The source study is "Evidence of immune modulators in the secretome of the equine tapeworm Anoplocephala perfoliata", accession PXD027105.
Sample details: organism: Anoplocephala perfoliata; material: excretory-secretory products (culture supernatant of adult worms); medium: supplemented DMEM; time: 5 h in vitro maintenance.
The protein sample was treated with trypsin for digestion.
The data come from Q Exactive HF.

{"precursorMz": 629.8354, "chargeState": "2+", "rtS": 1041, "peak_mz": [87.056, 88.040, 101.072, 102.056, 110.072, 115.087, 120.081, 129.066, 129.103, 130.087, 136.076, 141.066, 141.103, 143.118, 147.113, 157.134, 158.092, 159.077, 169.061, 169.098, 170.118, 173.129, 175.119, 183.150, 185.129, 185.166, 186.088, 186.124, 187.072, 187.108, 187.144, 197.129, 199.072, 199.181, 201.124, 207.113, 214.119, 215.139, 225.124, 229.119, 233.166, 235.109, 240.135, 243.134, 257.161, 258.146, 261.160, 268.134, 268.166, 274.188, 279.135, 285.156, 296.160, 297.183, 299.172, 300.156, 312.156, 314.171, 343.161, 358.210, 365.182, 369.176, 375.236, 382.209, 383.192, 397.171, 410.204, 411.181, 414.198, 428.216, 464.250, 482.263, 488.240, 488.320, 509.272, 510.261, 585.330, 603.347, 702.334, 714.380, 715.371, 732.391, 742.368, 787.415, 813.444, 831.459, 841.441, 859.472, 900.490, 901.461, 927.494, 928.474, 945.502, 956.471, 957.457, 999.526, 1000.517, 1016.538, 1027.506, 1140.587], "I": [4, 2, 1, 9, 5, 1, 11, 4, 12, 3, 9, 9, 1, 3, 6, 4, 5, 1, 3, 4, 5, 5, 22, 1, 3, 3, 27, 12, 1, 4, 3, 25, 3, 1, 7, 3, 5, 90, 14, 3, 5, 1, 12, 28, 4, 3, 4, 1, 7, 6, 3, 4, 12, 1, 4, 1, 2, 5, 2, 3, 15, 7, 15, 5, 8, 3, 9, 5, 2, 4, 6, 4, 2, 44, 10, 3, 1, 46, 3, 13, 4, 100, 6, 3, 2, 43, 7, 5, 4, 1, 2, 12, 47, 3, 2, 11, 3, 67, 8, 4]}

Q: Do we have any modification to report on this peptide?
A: None.

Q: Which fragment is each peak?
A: imm. N = 87.056; imm. D = 88.040; a1 = 102.056; internal LA-CO = 157.134; y1-NH3 = 158.092; internal TV-CO = 173.129; y1 = 175.119; internal LA = 185.129; internal AN = 186.088; internal NV-CO = 186.124; internal TV = 201.124; internal NV = 214.119; a2 = 215.139; b2-H2O = 225.124; internal VE = 229.119; b2 = 243.134; y2-NH3 = 257.161; y2 = 274.188; internal ANV = 285.156; b3-H2O = 296.160; internal LAN = 299.172; b3 = 314.171; internal NVE = 343.161; y3-NH3 = 358.210; y3 = 375.236; b4-H2O = 410.204; internal ANVE = 414.198; b4 = 428.216; y8-H2O^2 = 464.250; y4 = 488.320; b5-H2O = 509.272; b5-NH3 = 510.261; y5 = 603.347; y6-H2O = 714.380; y6 = 732.391; y7-H2O = 813.444; y7 = 831.459; y8-H2O = 927.494; y8-NH3 = 928.474; y8 = 945.502; y9 = 1016.538

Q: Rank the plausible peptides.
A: ELANVEDLTVR (prob. 99%)

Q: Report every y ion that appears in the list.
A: y1, y2, y3, y4, y5, y6, y7, y8 and y9.

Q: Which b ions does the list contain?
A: b2, b3 and b4.

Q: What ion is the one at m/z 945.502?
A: That's y8 at m/z 945.502, in other words the last 8 residues (NVEDLTVR), charge 1+.